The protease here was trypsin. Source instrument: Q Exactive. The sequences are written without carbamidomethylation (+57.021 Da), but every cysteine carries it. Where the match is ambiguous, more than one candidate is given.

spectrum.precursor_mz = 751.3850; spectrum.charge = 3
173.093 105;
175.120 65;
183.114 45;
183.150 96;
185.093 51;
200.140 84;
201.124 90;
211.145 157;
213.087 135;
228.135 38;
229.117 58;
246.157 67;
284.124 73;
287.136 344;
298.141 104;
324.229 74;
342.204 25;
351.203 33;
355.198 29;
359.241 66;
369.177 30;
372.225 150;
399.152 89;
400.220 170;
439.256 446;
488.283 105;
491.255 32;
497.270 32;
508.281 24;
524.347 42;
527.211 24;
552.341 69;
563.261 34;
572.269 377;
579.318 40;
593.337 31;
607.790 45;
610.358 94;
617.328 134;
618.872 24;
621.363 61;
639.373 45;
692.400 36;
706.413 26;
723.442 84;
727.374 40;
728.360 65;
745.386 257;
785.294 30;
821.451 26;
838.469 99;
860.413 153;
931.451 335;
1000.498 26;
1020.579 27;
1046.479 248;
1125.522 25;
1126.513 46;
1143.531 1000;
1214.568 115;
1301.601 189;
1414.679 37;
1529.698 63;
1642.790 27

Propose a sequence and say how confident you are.
1) TANIPLIDISAPDADQEEIAR: 99%

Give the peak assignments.
y10 (1143.53) | int PLID (439.26) | y10(2+) (572.27) | b3 (287.14) | y8 (931.45) | y6 (745.39) | y9 (1046.48) | y12 (1301.60) | b4 (400.22) | int IP (211.15) | y7 (860.41) | a4 (372.23) | int PD (213.09) | y5 (617.33) | y11 (1214.57) | b2 (173.09) | y4 (488.28) | b8 (838.47) | int IP-CO (183.15) | b6 (610.36) | int IS (201.12) | int PDAD (399.15) | b7 (723.44) | int NI-CO (200.14) | int IPL (324.23) | int APD (284.12) | int PLIDI (552.34) | y2 (246.16) | y3 (359.24) | y1 (175.12) | y6-NH3 (728.36) | y14 (1529.70) | int ID (229.12) | int PD-CO (185.09) | y10-NH3 (1126.51) | int PLIDIS (639.37) | int IS-H2O (183.11) | y11(2+) (607.79) | y6-H2O (727.37) | int NI (228.14) | y13 (1414.68) | y10-H2O(2+) (563.26) | b5 (497.27) | b6-NH3 (593.34) | b10-H2O (1020.58) | y15 (1642.79) | b7-NH3 (706.41) | y10-H2O (1125.52) | int LID (342.20) | int PDADQ (527.21)

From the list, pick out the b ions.
b2, b3, b4, b5, b6, b7 and b8.